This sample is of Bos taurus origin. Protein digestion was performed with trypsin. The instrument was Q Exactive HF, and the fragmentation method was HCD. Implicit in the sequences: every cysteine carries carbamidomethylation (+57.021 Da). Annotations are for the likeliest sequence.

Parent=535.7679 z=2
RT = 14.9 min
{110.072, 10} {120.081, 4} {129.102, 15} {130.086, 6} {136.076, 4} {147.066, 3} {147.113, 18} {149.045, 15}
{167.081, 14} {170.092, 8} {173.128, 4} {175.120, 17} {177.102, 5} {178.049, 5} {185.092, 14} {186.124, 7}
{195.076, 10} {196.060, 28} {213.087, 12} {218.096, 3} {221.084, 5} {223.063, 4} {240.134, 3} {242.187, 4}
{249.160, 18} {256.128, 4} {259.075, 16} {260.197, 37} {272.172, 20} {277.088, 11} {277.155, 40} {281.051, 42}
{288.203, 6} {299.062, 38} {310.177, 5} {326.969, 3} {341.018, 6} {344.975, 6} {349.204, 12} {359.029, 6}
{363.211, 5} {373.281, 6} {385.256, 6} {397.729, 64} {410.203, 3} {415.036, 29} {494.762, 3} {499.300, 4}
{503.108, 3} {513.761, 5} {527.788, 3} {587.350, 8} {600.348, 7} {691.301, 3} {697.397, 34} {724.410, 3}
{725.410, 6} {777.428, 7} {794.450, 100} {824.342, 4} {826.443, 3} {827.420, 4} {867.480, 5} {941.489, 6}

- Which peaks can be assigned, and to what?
  y1	175.120
y2	288.203
y3	385.256
y4	499.300
y5	600.348
y6	697.397
y6^2	349.204
y7	794.450
y7^2	397.729
y8	941.489
b2	277.088
y7-NH3	777.428
b2-CH4SO	213.087
b2-H2O	259.075
int PPTN	410.203

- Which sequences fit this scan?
  EM[Oxidation]PPTNPIR, 99%

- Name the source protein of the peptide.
  14-3-3 protein sigma (SFN, Q0VC36), residues 161 to 169.

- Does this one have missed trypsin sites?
  There are none.

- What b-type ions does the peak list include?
  b2.

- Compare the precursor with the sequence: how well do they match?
  m/z (calc) = 535.7686; error = -1.3 ppm.